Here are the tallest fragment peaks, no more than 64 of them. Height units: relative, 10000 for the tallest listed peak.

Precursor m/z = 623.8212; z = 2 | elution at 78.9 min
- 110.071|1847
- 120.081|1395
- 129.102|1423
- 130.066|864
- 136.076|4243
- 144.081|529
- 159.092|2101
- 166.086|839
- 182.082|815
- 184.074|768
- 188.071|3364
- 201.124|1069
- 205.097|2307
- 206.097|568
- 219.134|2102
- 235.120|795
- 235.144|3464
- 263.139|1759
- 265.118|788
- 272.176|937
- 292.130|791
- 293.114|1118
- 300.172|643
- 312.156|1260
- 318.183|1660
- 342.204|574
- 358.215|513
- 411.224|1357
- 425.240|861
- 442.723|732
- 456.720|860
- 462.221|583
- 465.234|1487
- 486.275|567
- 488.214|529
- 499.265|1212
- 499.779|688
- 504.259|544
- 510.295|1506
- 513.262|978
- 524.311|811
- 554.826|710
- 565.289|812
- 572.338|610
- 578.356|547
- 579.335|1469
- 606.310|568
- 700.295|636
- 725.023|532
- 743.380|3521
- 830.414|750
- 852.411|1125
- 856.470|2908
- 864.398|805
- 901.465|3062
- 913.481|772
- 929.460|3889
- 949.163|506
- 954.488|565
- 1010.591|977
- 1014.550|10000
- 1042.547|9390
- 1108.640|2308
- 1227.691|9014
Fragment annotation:
205.097,y1 +W
318.183,y2 +L
504.259,y3 +W
486.275,b4
743.380,b6 +QE
929.460,b7 +W
465.234,b7++
1042.547,b8 +L
300.172,y2-H2O
456.720,b7-NH3++
513.262,b8-NH3++
901.465,a7
1014.550,a8
159.092,imm W
Possible peptides: {"RSKNQEWLW": "98%"}
Modified residues: none | Chemical formula: C57H83N17O15 | Mass error: +1.9 ppm | Bonds covered: 4 of 8 | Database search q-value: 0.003 | Protein match: Aryl hydrocarbon receptor nuclear translocator (ARNT, P27540) | Location: 430-438 | Order not shown by the fragments: R1-N4, Q5-E6

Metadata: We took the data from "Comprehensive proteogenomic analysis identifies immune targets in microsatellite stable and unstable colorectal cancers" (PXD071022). Species of origin: Homo sapiens. Sample details: material: primary tumor tissue (colon); clinical group: colorectal adenocarcinoma; extract: HLA class I peptides (W6/32 immunoprecipitation). Take into account that no protease digestion was applied to these peptides. What were the spectra measured on? Orbitrap Ascend.